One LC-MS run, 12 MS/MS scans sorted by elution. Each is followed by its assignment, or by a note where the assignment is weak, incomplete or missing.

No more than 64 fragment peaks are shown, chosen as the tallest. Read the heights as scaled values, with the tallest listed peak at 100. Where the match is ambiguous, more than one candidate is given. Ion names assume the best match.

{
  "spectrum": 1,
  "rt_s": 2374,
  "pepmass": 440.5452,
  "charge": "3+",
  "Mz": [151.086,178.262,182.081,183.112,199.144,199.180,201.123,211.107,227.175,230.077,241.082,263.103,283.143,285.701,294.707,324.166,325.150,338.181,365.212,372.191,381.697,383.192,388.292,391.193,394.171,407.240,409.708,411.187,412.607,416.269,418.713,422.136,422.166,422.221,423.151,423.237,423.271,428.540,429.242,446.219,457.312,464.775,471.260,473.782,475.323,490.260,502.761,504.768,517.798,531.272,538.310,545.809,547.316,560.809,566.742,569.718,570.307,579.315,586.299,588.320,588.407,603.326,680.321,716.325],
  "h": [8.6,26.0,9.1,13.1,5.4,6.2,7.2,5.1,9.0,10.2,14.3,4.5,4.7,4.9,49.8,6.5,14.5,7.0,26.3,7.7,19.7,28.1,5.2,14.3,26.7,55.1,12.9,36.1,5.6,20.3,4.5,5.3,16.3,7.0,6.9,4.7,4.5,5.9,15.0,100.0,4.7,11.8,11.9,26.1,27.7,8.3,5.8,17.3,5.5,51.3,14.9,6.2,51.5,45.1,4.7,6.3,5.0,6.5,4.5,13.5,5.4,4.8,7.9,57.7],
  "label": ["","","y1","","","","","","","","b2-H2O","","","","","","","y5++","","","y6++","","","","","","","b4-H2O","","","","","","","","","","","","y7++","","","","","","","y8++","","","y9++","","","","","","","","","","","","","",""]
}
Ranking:
#1 EEGLESHLRSY, probability 0.99

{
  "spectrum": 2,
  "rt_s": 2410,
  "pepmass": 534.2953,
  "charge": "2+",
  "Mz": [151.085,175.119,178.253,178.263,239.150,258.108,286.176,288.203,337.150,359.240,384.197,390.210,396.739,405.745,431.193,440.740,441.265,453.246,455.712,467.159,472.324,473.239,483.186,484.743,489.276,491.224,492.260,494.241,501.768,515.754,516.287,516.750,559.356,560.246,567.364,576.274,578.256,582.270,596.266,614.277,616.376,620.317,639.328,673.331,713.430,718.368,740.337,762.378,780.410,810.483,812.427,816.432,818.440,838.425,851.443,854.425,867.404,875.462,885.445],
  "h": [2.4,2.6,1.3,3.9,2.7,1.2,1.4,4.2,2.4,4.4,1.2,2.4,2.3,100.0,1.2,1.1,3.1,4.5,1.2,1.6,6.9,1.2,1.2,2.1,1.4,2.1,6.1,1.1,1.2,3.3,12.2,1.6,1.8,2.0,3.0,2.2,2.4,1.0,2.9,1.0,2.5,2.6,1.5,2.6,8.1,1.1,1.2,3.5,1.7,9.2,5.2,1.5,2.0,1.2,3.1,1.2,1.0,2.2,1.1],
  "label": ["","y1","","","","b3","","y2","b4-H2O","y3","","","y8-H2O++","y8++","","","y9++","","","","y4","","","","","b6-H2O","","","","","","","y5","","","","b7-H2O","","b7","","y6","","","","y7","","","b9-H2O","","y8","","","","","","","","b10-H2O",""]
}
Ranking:
#1 EGAPPGSLALR, probability 0.99

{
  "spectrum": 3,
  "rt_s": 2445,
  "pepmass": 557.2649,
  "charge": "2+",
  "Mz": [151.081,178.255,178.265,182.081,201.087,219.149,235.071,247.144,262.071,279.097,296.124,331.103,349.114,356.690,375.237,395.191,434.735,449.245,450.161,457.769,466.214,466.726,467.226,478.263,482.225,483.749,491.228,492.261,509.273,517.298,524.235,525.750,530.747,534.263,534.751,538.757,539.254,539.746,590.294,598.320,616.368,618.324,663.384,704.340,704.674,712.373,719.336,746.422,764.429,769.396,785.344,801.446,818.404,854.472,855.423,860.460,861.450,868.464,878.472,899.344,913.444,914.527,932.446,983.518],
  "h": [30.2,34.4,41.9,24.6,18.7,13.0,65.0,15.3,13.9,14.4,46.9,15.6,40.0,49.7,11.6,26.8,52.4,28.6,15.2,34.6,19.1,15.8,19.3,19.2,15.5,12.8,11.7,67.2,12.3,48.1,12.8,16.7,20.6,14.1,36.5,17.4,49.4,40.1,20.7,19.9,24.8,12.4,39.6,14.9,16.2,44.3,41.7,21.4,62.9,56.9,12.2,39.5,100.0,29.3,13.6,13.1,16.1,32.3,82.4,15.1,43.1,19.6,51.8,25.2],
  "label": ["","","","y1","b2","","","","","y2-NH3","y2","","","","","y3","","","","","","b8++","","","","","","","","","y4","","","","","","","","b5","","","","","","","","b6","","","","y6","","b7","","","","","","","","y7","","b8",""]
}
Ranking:
#1 AEKNFEVNY, probability 0.99

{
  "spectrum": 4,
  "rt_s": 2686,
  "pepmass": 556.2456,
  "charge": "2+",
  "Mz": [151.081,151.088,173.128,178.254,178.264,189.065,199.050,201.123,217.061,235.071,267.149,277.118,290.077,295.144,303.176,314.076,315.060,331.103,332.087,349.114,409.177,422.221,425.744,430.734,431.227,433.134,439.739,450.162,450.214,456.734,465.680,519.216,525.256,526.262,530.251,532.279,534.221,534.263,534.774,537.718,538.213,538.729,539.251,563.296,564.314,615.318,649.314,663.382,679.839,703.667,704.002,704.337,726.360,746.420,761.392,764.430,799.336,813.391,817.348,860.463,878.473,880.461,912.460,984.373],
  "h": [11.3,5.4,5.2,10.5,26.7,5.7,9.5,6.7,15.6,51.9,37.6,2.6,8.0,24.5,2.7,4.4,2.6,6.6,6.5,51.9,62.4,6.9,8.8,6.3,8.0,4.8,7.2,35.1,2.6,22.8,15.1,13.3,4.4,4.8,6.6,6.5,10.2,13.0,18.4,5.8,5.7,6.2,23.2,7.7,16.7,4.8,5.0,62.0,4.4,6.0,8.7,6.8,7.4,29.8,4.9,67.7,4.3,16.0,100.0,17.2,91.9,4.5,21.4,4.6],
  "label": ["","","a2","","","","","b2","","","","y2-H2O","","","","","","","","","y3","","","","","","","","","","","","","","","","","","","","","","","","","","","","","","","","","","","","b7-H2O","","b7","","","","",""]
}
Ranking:
#1 VTRENCNEF, probability 0.70

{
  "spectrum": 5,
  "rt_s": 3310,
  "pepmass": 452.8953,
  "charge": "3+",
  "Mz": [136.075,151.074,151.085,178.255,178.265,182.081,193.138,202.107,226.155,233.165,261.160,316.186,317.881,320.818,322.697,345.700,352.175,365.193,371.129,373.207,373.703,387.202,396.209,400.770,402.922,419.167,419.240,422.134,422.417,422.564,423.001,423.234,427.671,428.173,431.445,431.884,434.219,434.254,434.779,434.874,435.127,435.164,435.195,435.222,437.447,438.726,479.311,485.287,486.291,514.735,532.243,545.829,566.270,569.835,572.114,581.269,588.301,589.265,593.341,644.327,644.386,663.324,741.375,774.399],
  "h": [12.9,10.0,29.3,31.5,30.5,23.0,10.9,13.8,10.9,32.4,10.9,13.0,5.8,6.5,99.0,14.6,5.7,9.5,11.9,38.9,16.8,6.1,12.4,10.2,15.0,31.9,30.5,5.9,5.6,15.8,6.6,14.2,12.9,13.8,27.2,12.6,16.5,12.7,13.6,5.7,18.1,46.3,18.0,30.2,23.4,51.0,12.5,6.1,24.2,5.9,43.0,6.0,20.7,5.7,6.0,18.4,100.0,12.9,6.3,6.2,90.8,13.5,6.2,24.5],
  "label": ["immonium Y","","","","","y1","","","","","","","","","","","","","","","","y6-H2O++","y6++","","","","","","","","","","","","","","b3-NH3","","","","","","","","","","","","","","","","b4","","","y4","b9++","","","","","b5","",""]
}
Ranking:
#1 RFFDPLRNEY, probability 0.90

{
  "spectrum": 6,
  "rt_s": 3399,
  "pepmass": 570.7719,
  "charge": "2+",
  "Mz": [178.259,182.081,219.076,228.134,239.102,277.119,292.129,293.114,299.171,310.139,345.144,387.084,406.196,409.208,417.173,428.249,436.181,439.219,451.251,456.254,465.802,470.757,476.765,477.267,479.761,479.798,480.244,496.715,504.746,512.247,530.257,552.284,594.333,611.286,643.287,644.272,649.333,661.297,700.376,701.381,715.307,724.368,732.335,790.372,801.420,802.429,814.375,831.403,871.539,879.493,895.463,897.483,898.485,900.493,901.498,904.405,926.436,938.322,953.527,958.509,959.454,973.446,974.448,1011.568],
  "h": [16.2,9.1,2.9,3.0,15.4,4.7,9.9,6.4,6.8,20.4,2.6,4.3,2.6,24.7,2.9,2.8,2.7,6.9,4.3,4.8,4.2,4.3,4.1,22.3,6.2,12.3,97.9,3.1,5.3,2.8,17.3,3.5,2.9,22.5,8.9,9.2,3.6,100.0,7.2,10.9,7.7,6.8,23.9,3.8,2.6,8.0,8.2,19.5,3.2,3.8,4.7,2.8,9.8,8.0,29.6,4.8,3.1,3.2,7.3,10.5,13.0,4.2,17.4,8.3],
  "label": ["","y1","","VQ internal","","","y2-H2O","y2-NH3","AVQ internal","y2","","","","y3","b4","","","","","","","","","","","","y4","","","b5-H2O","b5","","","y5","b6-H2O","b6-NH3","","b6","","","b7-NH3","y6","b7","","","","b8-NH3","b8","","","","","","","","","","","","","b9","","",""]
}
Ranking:
#1 SNSQLMAVQY, probability 0.99

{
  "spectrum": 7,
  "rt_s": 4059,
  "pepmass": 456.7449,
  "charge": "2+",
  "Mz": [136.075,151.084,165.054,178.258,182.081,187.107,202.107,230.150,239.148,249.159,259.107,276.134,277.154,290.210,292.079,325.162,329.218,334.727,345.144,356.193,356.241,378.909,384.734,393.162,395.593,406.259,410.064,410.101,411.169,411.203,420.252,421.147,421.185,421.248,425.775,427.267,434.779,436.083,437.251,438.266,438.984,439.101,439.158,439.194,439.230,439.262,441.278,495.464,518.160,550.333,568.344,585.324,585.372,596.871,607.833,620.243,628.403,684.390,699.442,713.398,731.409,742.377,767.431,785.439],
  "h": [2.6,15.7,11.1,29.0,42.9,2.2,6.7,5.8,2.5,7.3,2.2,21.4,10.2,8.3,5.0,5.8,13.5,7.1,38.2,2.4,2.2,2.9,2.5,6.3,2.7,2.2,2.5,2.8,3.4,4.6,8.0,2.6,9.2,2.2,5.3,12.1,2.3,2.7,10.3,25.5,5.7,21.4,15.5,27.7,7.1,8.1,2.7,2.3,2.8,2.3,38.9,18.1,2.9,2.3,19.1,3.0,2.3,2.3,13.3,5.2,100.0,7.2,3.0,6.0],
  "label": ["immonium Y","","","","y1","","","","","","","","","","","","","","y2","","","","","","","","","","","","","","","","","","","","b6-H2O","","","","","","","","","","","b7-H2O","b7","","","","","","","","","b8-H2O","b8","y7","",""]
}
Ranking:
#1 AVGGGLLYY, probability 0.90

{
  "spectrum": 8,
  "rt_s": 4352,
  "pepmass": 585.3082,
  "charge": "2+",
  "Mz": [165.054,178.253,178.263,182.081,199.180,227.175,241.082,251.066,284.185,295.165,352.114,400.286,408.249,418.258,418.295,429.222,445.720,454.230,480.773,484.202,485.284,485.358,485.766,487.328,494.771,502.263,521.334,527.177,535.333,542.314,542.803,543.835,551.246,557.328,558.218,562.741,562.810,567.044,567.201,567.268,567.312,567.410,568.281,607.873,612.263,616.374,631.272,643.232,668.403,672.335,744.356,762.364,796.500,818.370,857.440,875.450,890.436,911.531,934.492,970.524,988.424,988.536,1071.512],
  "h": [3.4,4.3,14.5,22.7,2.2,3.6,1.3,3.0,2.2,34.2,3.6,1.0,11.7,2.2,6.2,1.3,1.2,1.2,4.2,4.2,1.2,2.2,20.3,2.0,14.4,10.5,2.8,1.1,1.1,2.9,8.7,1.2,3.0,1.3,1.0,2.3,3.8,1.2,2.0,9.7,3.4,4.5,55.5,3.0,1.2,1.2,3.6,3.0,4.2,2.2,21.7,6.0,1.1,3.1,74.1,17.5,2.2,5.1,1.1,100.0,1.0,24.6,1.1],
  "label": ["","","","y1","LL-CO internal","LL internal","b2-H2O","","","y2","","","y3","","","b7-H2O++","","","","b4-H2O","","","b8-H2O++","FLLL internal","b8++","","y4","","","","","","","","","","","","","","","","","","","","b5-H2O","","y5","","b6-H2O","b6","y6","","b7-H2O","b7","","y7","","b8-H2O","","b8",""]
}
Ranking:
#1 EEDKFLLLY, probability 0.99

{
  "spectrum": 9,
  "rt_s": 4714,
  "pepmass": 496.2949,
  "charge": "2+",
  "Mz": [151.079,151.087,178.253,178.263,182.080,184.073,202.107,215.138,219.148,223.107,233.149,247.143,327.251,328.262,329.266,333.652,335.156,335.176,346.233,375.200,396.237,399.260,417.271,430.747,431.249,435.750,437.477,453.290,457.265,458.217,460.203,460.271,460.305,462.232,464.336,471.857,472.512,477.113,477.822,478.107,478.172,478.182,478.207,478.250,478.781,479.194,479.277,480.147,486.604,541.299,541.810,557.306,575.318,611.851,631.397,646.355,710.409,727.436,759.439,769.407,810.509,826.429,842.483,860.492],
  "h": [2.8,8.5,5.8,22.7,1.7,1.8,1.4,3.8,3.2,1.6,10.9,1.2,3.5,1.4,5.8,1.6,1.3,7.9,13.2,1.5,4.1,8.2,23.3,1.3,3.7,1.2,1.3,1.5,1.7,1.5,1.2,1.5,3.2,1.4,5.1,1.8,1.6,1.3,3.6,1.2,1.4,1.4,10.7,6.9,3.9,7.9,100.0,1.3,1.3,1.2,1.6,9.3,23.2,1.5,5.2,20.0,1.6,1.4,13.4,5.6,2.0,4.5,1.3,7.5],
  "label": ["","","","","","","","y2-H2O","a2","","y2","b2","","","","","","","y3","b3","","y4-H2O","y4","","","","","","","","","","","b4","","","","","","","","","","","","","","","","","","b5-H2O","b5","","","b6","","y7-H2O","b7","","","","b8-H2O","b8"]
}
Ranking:
#1 FVQSIALTL, probability 0.99

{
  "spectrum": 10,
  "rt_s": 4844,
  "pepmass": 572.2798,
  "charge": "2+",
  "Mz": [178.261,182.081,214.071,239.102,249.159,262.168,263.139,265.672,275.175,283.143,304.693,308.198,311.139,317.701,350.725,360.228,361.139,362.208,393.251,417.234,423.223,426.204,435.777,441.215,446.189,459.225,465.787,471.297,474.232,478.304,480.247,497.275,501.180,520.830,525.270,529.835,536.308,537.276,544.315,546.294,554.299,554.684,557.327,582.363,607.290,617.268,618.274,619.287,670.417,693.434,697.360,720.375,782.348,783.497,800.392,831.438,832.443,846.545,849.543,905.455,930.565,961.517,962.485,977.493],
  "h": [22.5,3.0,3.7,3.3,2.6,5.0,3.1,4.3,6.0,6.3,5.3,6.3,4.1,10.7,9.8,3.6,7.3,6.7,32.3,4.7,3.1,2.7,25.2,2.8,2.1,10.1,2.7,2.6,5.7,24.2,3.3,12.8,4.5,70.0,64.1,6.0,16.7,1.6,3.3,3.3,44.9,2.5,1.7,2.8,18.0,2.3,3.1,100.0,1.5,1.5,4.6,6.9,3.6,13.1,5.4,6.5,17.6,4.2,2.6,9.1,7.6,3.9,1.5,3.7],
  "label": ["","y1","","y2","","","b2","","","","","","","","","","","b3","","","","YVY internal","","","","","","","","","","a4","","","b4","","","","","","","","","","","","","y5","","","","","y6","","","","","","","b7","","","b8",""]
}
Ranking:
#1 VYVYPPWGY, probability 0.99

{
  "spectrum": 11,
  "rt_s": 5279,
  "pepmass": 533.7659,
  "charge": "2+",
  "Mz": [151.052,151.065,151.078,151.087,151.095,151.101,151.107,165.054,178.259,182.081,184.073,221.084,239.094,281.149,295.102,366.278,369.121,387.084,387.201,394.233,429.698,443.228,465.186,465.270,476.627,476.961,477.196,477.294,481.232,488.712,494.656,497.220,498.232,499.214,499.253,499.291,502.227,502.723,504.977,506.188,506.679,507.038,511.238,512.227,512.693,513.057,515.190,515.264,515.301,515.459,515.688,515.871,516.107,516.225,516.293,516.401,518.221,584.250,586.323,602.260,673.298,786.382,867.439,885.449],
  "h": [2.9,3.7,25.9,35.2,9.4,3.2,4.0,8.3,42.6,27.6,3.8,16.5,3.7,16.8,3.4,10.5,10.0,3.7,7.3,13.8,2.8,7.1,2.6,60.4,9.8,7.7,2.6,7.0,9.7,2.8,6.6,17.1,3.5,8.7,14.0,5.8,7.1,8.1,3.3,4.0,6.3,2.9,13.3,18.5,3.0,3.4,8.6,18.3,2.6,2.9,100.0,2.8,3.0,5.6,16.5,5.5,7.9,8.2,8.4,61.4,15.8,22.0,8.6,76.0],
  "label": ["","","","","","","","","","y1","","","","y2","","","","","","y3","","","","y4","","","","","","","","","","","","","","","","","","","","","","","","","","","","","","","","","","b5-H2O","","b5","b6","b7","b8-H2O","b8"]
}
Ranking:
#1 FSFGYALVY, probability 0.99

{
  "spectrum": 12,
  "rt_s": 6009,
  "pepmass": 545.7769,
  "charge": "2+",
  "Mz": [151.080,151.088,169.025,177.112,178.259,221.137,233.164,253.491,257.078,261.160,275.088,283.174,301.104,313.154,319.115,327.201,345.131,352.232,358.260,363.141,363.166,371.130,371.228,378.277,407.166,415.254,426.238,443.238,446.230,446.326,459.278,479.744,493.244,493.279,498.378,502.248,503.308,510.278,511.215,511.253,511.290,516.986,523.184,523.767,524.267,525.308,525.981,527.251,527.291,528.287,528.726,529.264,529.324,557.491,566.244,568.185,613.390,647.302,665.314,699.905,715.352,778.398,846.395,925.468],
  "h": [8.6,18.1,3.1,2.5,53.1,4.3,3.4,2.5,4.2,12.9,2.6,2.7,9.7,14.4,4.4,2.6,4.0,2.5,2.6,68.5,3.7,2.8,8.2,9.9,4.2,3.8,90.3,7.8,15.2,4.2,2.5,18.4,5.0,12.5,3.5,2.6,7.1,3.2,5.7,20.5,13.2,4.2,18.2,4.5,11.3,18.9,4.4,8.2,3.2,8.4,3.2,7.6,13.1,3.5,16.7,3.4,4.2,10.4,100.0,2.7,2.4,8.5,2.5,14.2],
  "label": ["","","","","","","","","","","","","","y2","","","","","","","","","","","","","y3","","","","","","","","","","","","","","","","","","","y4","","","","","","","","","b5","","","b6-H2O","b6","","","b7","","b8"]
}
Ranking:
#1 SYSDLVLFF, probability 0.98

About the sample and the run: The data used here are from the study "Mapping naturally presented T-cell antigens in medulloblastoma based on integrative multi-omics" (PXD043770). Derived from Homo sapiens. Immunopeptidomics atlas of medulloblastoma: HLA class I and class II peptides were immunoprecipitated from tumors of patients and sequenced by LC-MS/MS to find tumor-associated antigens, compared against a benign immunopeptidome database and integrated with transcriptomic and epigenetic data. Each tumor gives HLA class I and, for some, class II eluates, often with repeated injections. Recorded for this sample: material: brain tumor tissue; clinical group: medulloblastoma; extract: HLA class I immunoprecipitation (W6/32). Sample preparation did not include digestion with a protease. Which instrument and fragmentation? Orbitrap Fusion Lumos and CID.